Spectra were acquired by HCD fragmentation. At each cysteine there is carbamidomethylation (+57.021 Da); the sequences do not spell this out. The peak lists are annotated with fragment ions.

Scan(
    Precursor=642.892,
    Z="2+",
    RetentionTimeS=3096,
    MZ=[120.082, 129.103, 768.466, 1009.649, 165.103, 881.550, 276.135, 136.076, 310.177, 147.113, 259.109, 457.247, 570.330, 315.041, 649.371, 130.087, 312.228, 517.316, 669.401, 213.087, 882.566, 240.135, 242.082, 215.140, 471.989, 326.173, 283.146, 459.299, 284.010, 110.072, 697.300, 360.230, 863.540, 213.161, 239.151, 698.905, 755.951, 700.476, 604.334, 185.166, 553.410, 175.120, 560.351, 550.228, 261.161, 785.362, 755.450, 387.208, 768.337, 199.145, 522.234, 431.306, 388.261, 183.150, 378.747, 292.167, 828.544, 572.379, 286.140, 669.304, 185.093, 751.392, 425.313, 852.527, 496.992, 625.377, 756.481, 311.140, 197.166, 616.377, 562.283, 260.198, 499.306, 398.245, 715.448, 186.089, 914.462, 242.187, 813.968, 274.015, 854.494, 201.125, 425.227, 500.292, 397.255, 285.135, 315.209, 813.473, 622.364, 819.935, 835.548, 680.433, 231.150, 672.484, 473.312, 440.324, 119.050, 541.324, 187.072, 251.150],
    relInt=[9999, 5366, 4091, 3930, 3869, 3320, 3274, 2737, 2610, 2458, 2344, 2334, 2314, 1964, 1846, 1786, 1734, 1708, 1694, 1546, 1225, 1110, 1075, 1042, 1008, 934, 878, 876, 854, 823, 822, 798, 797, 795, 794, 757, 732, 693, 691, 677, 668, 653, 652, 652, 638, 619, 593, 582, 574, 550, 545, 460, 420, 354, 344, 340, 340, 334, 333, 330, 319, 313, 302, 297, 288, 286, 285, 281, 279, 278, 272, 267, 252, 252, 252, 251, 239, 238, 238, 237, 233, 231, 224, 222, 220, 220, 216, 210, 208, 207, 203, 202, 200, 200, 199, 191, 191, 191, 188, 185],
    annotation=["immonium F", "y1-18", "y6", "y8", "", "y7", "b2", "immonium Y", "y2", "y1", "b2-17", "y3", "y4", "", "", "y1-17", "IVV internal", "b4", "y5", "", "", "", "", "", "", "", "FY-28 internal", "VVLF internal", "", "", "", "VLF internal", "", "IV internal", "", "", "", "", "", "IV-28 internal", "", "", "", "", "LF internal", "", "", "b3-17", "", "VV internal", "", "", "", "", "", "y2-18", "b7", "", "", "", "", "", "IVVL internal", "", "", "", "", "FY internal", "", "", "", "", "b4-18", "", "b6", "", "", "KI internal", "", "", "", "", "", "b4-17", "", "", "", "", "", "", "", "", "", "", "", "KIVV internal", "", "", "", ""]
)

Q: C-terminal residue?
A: The residue is lysine (K).

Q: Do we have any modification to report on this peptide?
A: No, there is none to report.

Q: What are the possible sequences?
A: FQKIVVLFYK (99%)

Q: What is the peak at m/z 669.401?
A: What appears at m/z 669.401 is y5, namely the last 5 residues (VLFYK), charge 1+.

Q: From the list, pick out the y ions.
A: y1, y2, y3, y4, y5, y6, y7 and y8.

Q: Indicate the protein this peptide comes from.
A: eIF5-mimic protein 1 (BZW2, Q9Y6E2), residues 360 to 369; the same sequence is also encoded elsewhere (other genes: 1).